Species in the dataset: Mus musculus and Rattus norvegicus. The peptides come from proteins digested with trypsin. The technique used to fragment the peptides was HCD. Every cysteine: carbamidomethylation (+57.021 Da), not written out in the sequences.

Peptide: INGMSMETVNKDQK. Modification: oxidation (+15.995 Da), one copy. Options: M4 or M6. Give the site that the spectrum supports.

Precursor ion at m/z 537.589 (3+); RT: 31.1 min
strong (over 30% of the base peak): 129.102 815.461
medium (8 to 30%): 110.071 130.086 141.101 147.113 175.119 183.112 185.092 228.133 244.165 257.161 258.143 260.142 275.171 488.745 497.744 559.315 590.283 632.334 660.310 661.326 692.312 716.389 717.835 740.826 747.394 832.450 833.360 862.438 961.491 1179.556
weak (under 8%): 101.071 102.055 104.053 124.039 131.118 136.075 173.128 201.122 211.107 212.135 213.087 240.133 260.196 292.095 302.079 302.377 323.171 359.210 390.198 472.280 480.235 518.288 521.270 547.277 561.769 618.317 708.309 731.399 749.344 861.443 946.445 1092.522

Checked against y10++ at 590.283, y9 at 1092.522 and y10 at 1179.556: M4 fits, no fit for M6. The site of modification is M4; the peptide is INGM(ox)SMETVNKDQK.

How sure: 98%
Peak labels: y1 = 147.113, y2 = 275.171, y3 = 390.198, y4 = 518.288, y5 = 632.334, y6 = 731.399, y7 = 832.450, y8 = 961.491, y9 = 1092.522, y10 = 1179.556, y10++ = 590.283, y12++ = 692.312, y13++ = 749.344, b2 = 228.133, y1-H2O = 129.102, y1-NH3 = 130.086, y2-NH3 = 258.143, y12-CH4SO++ = 660.310, y13-NH3++ = 740.826, b2-NH3 = 211.107, a3 = 257.161, GM(ox)S internal = 292.095, imm. Q = 101.071, imm. E = 102.055, imm. M = 104.053